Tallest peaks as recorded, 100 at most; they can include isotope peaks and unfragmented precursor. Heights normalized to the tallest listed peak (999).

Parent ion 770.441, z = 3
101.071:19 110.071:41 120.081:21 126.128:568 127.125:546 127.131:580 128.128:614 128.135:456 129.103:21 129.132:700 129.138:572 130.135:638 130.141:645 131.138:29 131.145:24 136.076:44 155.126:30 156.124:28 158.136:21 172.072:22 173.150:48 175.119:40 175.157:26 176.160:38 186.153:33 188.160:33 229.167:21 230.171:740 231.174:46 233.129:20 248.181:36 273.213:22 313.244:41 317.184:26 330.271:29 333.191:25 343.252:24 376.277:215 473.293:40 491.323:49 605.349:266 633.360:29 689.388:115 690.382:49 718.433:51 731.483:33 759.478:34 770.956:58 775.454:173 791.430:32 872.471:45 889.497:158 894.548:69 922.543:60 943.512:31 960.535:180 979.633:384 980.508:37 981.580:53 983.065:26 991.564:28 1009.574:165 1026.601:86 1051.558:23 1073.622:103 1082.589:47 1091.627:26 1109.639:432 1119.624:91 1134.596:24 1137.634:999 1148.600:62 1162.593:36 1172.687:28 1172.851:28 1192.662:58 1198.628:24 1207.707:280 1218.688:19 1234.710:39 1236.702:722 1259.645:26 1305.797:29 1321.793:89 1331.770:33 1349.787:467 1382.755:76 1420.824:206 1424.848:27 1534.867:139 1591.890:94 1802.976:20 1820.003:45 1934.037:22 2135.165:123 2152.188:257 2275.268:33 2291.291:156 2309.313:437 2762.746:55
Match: (tmt)-DGK(tmt)YSQVLANGLDNK(tmt) 99%
Calculated mass: 2308.2995 Da; Share of listed intensity explained: 80%; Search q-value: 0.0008; Protein: Small ribosomal subunit protein uS13 (RPS18, P62269); Taxon: Homo sapiens; Order not fixed by the main ion series: G2-K3
Fragment matches:
y1 +K(tmt): 376.277
y3 +DN: 605.349
y4 +L: 718.433
y5 +G: 775.454
y6 +N: 889.497
y7 +A: 960.535
y8 +L: 1073.622
y9 +V: 1172.687
y14(2+): 983.065
b3 +(tmt)-DGK(tmt): 759.478
b4 +Y: 922.543
b5 +S: 1009.574
b6 +Q: 1137.634
b7 +V: 1236.702
b8 +L: 1349.787
b9 +A: 1420.824
b10 +N: 1534.867
b11 +G: 1591.890
b13 +LD: 1820.003
b14 +N: 1934.037
y2-NH3: 473.293
y6-NH3: 872.471
y7-NH3: 943.512
b5-H2O: 991.564
b6-H2O: 1119.624
b7-H2O: 1218.688
b8-H2O: 1331.770
b13-NH3: 1802.976
a3: 731.483
a4: 894.548
a5: 981.580
a6: 1109.639
a8: 1321.793
precursor: 2309.313
internal NG: 172.072
Imm-Q: 101.071
Imm-Y: 136.076
tag ion: 230.171
tag reporter: 126.128
tag reporter: 127.125
tag reporter: 127.131
tag reporter: 128.128
tag reporter: 128.135
tag reporter: 129.132
tag reporter: 129.138
tag reporter: 130.135
tag reporter: 130.141
tag reporter: 131.138
tag reporter: 131.145
tag ion iso1: 231.174

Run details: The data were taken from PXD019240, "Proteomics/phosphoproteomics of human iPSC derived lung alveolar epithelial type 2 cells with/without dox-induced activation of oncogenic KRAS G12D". The sample was sourced from Homo sapiens. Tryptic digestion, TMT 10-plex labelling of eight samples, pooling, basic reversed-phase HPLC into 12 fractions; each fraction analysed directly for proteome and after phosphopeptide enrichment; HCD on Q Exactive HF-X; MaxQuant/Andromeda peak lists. The sample: strain: iPSC line with NKX2-1 GFP and SFTPC tdTomato reporters; material: iPSC-derived alveolar epithelial type 2 cells; genotype: doxycycline-inducible KRAS G12D in AAVS1; extract: whole proteome; tmt mix: doxycycline vs vehicle. Digestion: trypsin. Analysis was carried out on Q Exactive HF-X. Peaks come from MaxQuant's processed lists, in which most multiply charged fragments are given as 1+.